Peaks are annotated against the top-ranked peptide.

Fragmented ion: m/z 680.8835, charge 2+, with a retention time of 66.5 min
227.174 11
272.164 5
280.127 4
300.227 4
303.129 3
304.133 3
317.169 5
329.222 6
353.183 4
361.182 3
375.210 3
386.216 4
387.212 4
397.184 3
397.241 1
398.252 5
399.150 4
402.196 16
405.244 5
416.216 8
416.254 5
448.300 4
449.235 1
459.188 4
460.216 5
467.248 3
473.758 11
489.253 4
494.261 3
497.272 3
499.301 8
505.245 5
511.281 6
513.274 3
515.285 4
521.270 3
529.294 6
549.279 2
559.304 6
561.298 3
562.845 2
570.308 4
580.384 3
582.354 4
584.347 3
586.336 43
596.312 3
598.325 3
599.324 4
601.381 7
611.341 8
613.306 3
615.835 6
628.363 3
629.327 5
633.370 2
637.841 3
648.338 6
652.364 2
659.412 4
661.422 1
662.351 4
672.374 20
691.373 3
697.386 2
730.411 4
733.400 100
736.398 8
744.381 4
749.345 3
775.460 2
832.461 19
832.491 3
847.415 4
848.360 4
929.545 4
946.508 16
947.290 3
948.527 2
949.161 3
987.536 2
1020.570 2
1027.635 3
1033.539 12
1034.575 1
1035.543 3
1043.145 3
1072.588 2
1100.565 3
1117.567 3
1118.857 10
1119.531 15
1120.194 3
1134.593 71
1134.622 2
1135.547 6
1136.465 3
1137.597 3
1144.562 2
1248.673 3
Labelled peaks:
  386.22 y3+
  499.30 y4+
  586.34 y5+
  733.40 y6+
  832.46 y7+
  946.51 y8+
  473.76 y8++
  1033.54 y9+
  1134.59 y10+
  227.17 b2+
  529.29 b5+
  628.36 b6+
  1117.57 y10-NH3+
  615.84 y11-NH3++
  397.24 b4-H2O+
  511.28 b5-H2O+
  611.34 b6-NH3+
  1072.59 b10-NH3+
  300.23 a3+
  672.37 p-NH3++
  303.13 int TSN
  402.20 int TSNV
  416.22 int ITSN
Sequences that fit: {"IITSNVFSLNPR": 0.99}
Chemical formula: C61H101N17O18
Theoretical neutral mass: 1359.7510 Da
Precursor mass error: +1.0 ppm
Share of listed intensity explained: 57%
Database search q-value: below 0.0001
Source protein: WavE lipopolysaccharide synthesis (Fjoh_0346, A5FN41)
Protein positions: 139-150
Measured neutral mass: 1359.752 Da

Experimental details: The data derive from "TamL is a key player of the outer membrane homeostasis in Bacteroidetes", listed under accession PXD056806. The sample was sourced from Flavobacterium johnsoniae. The sample: medium: CYE medium. Proteins were cut into peptides with trypsin. Analysis was carried out on timsTOF Pro.